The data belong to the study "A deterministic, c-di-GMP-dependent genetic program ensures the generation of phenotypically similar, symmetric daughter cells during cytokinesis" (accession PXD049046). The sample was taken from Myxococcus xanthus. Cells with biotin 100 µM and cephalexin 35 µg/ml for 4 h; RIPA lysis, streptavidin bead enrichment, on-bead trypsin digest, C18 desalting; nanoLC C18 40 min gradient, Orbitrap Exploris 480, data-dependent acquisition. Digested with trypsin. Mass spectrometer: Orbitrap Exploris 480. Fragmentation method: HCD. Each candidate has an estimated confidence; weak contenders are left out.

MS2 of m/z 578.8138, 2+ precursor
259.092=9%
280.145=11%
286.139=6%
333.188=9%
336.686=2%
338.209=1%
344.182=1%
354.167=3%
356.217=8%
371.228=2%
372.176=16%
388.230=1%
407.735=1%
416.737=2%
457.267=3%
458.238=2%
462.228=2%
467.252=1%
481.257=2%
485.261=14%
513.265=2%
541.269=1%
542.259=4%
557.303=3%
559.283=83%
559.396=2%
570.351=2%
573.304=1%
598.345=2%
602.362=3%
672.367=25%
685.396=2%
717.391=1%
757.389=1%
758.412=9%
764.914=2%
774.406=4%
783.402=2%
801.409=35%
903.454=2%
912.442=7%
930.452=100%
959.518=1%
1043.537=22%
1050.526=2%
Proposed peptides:
1. ILEELPEGTR, probability 0.99
Mods: none
Elemental formula: C50H85N13O18
Mass error: -0.4 ppm
Intensity explained: 88%
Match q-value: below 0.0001
Measured neutral mass: 1155.613 Da
Stretches of unproven order: G8-R10
Fragment assignments: 333.188 is y3; 462.228 is y4; 559.283 is y5; 280.145 is y5(2+); 672.367 is y6; 336.686 is y6(2+); 801.409 is y7; 930.452 is y8; 1043.537 is y9; 356.217 is b3; 485.261 is b4; 598.345 is b5; 541.269 is y5-H2O; 542.259 is y5-NH3; 783.402 is y7-H2O; 912.442 is y8-H2O; 513.265 is y9-H2O(2+); 338.209 is b3-H2O; 467.252 is b4-H2O; 457.267 is a4; 570.351 is a5; 259.092 is int. EE; 354.167 is int. LEE-H2O; 372.176 is int. LEE
Probably mixed in: TRAEVKFEGDTLVNR, charge 3, m/z 578.98; its peaks: 388.230 is y3; 458.238 is b4; 557.303 is b5; 602.362 is y5; 685.396 is b6; 717.391 is y6; 774.406 is y7; 903.454 is y8; 1050.526 is y9